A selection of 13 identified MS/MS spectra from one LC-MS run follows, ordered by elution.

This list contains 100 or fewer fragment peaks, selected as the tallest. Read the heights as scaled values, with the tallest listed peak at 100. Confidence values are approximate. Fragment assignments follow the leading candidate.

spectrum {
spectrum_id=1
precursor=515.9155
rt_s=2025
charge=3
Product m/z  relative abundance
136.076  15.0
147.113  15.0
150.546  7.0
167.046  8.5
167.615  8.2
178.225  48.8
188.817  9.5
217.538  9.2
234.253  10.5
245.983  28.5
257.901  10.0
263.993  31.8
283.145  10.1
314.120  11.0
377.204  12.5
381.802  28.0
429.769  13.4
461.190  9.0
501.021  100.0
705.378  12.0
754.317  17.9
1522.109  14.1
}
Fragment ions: {"147.113": "y1", "377.204": "y3", "705.378": "y6", "314.120": "b5^2+"}
Call: NHM[Oxidation]NNLTNTITEK
Conf.: probable
Could also be: none found

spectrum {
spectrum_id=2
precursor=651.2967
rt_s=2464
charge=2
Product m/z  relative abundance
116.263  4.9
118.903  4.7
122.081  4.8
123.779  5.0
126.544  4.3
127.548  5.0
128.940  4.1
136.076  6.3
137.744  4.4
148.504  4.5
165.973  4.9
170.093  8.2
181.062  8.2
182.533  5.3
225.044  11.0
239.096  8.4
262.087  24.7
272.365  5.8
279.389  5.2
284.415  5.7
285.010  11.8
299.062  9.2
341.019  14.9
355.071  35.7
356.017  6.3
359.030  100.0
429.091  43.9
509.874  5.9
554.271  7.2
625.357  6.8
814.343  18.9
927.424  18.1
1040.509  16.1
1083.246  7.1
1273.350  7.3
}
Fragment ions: {"814.343": "y6", "927.424": "y7", "1040.509": "y8", "262.087": "b2", "136.076": "Imm-Y"}
Call: NM[Oxidation]LIC[Carbamidomethyl]TYENK
Conf.: probable
Could also be: none found

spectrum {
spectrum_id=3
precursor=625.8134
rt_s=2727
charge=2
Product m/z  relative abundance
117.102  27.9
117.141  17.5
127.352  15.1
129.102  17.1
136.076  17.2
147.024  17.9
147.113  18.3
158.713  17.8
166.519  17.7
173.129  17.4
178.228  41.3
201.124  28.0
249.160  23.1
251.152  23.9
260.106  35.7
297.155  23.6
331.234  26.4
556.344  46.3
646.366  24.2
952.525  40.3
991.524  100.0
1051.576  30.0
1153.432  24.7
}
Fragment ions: {"147.113": "y1", "331.234": "y3", "556.344": "y5", "991.524": "y9", "260.106": "b2", "129.102": "y1-H2O", "297.155": "int PQA"}
Call: VC[Carbamidomethyl]SNSFPQALK
Conf.: probable
Could also be: none found

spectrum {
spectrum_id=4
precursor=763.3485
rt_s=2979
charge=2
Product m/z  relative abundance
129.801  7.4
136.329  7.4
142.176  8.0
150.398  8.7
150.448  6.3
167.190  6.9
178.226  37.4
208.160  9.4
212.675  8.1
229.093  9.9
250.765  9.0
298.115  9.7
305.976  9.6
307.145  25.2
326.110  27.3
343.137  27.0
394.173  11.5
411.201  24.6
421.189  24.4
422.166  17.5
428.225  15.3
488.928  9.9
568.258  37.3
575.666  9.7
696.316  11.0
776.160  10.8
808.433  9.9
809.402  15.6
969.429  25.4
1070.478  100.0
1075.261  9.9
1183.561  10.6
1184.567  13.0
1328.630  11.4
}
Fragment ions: {"307.145": "y2", "421.189": "y3", "568.258": "y4", "696.316": "y5", "809.402": "y6", "969.429": "y7", "1070.478": "y8", "1183.561": "y9", "229.093": "b3", "343.137": "b4", "326.110": "b4-NH3", "1184.567": "y9 iso1"}
Call: GGNNITC[Carbamidomethyl]LQFNC[Carbamidomethyl]K
Conf.: secure
Could also be: none found

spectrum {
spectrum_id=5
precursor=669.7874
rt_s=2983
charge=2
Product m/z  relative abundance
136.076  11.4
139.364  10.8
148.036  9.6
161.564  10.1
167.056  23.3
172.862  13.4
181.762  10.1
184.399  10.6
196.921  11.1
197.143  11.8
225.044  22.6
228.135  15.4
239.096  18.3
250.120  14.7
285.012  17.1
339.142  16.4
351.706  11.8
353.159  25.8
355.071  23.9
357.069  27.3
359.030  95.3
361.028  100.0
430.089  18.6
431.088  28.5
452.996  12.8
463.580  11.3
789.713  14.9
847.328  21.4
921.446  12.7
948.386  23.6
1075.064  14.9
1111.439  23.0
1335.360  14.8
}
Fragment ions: {"847.328": "y6", "948.386": "y7", "1111.439": "y8", "228.135": "b2", "136.076": "Imm-Y"}
Call: LNYTDC[Carbamidomethyl]YDFK
Conf.: probable
Could also be: none found

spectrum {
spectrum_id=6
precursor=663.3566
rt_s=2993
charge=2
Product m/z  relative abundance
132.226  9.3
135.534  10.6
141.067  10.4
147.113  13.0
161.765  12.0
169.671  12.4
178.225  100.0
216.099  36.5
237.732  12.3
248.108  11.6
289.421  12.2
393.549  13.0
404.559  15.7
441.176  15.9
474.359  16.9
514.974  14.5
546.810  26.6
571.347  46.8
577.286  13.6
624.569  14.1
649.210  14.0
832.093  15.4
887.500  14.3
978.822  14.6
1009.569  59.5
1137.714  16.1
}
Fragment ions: {"147.113": "y1", "571.347": "y5", "1009.569": "y9", "216.099": "b2", "546.810": "y10-H2O^2+"}
Call: TNTPNNIPDIVK
Conf.: probable
Could also be: none found

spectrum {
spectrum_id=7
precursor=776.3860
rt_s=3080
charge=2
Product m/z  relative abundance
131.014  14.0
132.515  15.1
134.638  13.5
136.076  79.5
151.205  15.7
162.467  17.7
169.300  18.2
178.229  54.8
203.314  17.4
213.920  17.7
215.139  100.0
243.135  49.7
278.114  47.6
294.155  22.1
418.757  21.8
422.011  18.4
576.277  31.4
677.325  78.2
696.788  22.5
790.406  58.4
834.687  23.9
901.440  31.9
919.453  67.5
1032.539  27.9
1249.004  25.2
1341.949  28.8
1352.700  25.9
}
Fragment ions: {"576.277": "y5", "677.325": "y6", "790.406": "y7", "919.453": "y8", "1032.539": "y9", "243.135": "b2", "901.440": "y8-H2O", "215.139": "a2", "278.114": "int YN", "136.076": "Imm-Y"}
Call: EIYNLEITNNNSK
Conf.: secure
Could also be: none found

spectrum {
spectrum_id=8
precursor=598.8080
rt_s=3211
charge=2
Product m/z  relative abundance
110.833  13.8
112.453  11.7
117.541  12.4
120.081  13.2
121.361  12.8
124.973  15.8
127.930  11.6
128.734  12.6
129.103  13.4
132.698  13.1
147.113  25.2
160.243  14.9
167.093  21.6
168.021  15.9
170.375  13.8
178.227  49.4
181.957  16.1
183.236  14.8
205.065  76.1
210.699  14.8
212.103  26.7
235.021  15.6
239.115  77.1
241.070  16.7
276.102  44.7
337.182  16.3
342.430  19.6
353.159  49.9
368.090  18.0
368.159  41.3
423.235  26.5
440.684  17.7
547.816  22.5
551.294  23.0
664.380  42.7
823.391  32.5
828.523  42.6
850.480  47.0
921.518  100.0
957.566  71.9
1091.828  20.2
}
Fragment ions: {"423.235": "y3", "551.294": "y4", "664.380": "y5", "850.480": "y7", "921.518": "y8", "205.065": "b2", "276.102": "b3", "212.103": "b3-CH4SO", "120.081": "Imm-F"}
Call: M[Oxidation]GAASVLQFTR
Conf.: secure
Could also be: none found
Apparently also in the isolation window: THEIINDLLK (2+, m/z 598.34): y1 147.113, b2 239.115, b3 368.159, b7 823.391, y7 828.523, y8 957.566

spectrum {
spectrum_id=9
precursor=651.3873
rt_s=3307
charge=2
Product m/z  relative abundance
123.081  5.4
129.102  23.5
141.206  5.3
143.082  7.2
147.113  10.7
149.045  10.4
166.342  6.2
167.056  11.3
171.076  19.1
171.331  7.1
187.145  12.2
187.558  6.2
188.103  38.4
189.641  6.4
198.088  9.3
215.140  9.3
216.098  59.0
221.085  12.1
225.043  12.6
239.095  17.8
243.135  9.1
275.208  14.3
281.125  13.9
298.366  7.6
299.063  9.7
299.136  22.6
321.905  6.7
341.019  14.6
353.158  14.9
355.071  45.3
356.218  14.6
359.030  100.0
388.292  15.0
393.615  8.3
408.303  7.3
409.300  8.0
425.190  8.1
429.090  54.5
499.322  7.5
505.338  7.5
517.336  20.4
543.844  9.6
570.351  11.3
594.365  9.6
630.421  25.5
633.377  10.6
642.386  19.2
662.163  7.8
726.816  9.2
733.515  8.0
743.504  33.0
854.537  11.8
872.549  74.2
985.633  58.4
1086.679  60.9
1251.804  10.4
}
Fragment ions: {"147.113": "y1", "275.208": "y2", "388.292": "y3", "517.336": "y4", "630.421": "y5", "743.504": "y6", "872.549": "y7", "985.633": "y8", "1086.679": "y9", "543.844": "y9^2+", "594.365": "y10^2+", "216.098": "b2", "129.102": "y1-H2O", "499.322": "y4-H2O", "854.537": "y7-H2O", "198.088": "b2-H2O", "299.136": "b3-H2O", "188.103": "a2", "642.386": "p-H2O^2+", "187.145": "int TL-CO", "215.140": "int TL", "243.135": "int LE", "356.218": "int LEL"}
Call: NTTLELLELKK
Conf.: secure
Could also be: none found

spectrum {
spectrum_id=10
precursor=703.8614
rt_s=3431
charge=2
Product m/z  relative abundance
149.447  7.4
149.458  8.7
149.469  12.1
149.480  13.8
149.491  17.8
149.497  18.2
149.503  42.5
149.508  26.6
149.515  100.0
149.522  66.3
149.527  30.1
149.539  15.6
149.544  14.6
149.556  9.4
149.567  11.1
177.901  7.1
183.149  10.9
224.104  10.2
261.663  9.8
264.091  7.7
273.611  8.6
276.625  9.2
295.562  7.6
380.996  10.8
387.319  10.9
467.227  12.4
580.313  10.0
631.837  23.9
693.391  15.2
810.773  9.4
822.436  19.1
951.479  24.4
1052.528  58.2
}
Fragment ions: {"467.227": "y3", "580.313": "y4", "693.391": "y5", "822.436": "y6", "951.479": "y7", "1052.528": "y8", "631.837": "y10^2+", "224.104": "b3-H2O"}
Call: GSPLTEEIIYER
Conf.: secure
Could also be: none found

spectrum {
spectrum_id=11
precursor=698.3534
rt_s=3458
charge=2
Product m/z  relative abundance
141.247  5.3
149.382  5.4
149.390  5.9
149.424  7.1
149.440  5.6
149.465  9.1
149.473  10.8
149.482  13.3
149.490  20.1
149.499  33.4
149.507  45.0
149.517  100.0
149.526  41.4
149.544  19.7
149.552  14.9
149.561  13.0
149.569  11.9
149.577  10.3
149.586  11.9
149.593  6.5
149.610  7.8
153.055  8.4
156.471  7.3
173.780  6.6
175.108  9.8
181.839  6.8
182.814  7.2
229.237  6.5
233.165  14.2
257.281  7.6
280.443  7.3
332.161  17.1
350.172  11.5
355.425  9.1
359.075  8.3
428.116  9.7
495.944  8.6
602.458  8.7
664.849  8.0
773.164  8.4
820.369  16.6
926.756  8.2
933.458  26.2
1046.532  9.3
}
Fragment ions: {"820.369": "y7", "933.458": "y8", "1046.532": "y9", "350.172": "b3", "332.161": "b3-H2O", "175.108": "a2"}
Call: TTFLLSDNDIEK
Conf.: probable
Could also be: none found

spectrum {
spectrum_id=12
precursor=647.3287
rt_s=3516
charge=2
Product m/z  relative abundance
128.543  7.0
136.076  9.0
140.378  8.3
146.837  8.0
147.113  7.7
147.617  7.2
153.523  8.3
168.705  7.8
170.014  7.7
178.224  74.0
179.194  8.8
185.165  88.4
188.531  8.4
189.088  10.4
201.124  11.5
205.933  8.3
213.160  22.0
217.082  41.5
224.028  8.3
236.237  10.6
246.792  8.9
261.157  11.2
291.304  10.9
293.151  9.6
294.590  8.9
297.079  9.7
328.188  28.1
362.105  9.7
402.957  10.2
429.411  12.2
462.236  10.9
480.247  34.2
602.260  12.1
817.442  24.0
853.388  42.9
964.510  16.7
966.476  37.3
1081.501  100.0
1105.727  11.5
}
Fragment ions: {"147.113": "y1", "480.247": "y4", "853.388": "y7", "966.476": "y8", "1081.501": "y9", "213.160": "b2", "328.188": "b3", "462.236": "y4-H2O", "185.165": "a2"}
Call: VIDLC[Carbamidomethyl]NVGFEK
Conf.: secure
Could also be: none found

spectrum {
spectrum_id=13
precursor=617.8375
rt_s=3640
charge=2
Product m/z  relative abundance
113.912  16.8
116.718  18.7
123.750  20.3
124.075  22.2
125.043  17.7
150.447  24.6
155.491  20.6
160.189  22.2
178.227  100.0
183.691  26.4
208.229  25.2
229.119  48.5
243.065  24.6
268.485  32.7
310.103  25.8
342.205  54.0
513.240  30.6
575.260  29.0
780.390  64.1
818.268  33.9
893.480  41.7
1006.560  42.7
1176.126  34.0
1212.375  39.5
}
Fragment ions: {"780.390": "y6", "893.480": "y7", "1006.560": "y8", "229.119": "b2", "342.205": "b3"}
Call: IDLILNYDQK
Conf.: probable
Could also be: none found

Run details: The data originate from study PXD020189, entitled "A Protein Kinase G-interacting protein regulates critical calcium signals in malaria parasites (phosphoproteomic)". The sample under study is from Plasmodium berghei ANKA. The study examines how the cGMP-dependent protein kinase PKG controls calcium signals in malaria parasites through its partner protein ICM1. Phosphoproteomic analysis in Plasmodium berghei gametocytes maps a densely phosphorylated ICM1 region whose phosphorylation depends on PKG activity. Recorded for this sample: strain: ANKA. Cleavage enzyme: trypsin. Data acquired on Orbitrap Fusion Lumos.